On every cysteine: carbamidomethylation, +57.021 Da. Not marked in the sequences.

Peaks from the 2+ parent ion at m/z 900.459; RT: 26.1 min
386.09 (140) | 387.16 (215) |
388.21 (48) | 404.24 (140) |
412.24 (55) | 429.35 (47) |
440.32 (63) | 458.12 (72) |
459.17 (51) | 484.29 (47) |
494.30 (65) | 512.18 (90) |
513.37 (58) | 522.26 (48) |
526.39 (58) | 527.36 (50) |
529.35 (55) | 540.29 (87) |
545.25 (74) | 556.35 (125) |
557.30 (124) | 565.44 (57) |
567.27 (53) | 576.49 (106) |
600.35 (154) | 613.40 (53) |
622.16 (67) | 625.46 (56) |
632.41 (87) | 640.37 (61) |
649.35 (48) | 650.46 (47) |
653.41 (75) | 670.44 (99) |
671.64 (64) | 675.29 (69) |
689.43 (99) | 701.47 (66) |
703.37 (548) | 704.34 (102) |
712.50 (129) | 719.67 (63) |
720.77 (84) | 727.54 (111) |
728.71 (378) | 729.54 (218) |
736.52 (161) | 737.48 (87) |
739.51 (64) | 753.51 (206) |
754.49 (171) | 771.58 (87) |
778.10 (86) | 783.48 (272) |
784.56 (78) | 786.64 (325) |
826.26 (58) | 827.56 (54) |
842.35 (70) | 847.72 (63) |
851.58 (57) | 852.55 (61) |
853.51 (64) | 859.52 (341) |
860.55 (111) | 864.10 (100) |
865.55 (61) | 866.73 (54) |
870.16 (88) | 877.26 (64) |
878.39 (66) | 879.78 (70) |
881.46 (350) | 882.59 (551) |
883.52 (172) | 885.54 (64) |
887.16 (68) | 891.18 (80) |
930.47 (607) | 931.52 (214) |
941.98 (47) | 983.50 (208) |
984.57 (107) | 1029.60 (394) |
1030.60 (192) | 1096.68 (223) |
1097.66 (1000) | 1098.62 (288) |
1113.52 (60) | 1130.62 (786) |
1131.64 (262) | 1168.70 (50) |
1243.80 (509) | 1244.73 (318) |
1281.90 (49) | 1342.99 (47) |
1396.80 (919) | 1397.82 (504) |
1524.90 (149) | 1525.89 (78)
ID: VEDNVLTVARPSDQKE (0.99)
Theoretical neutral mass: 1798.9061 Da
Share of listed intensity explained: 58%
Cleavages seen: 10 of 15
Protein match: Large ribosomal subunit protein uL6 (rplF, P46898)
Species: Bacillus subtilis
Peptide ends: one end was not made by the enzyme
Order taken from the database: V1-E2, D3-N4, P11-D13, K15-E16
Fragment matches: y3-NH3 (387.16), y3-NH3 iso1 (388.21), y3 (404.24), b4-H2O (440.32), b4 (458.12), a5 (529.35), b5-NH3 (540.29), b5 (557.30), b6-NH3 (653.41), b6 (670.44), y6 (703.37), y6 iso1 (704.34), b7-H2O (753.51), b7 (771.58), y14^2+ (786.64), b8-H2O (852.55), b8-NH3 (853.51), y7 (859.52), y7 iso1 (860.55), y8 (930.47), y8 iso1 (931.52), y9 (1029.60), y9 iso1 (1030.60), b10 (1097.66), b10 iso1 (1098.62), y10-NH3 (1113.52), y10 (1130.62), y10 iso1 (1131.64), y11 (1243.80), y11 iso1 (1244.73), b13 (1396.80), b13 iso1 (1397.82), b14 (1524.90), b14 iso1 (1525.89)

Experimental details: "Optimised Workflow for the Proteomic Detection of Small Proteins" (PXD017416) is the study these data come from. Origin (species): Bacillus subtilis subsp. subtilis str. 168. Sample conditions: strain: 168 trp+; material: cells (intracellular proteins); extract: Lys-C digest; method: LTQ Orbitrap Elite, CID. Fragmentation by CID. Expect fragment mass errors of up to 0.5 m/z.